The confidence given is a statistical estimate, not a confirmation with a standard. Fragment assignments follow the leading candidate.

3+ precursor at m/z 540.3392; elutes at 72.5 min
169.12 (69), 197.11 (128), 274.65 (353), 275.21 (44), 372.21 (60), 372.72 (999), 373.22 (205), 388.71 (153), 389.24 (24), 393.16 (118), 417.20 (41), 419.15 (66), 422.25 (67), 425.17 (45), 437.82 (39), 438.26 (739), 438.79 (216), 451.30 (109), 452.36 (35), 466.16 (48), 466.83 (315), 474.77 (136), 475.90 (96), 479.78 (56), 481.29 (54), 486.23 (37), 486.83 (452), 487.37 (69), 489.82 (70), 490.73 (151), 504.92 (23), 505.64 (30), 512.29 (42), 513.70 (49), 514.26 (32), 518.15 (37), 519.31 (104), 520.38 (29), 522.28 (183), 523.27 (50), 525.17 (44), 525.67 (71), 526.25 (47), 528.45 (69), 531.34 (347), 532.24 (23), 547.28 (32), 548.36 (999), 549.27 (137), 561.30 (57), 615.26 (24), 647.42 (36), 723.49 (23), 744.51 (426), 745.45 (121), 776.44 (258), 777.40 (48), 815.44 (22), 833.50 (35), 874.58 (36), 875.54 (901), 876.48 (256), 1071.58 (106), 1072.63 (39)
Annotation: 274.65 [y(2)^2]; 372.72 [y(4)^2]; 388.71 [b(5)^2]; 422.25 [y(5)^2]; 438.26 [b(6)^2]; 451.30 [y(1)]; 452.36 [y(1) 13C]; 486.83 [y(6)^2 or b(7)^2]; 531.34 [y(2)-17]; 532.24 [y(2)-17 13C]; 548.36 [y(2)]; 549.27 [y(2) 13C]; 744.51 [y(4)]; 745.45 [y(4) 13C]; 776.44 [b(5)]; 777.40 [b(5) 13C]; 875.54 [b(6)]; 876.48 [b(6) 13C]; 1071.58 [b(8)]; 1072.63 [b(8) 13C]
Candidates: {"[TMTpro]-TAGLEVPVPK[TMTpro]": "firm, 99%"}
Modifications: a TMTpro tag on the N-terminus and a TMTpro tag on K10
Formula: C62[13C]14H129N13[15N]4O20
Calculated mass: 1617.9951 Da
Precursor error: +0.4 ppm
Matched intensity: 67%
From protein: Nucleoside triphosphate pyrophosphohydrolase MazG (KY5_3298c, A0A291Q9W7)
Order taken from the database: T1-E5, P7-V8

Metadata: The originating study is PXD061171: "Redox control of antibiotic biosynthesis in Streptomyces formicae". This one is from Streptomyces formicae. Conditions of this sample: material: whole-cell biomass; medium: SFM agar; time: 5 days growth. Protein digestion was performed with trypsin. The instrument in this experiment was Orbitrap Eclipse; ions were fragmented by CID. Fragments were measured at unit resolution, so match them within 0.5 m/z.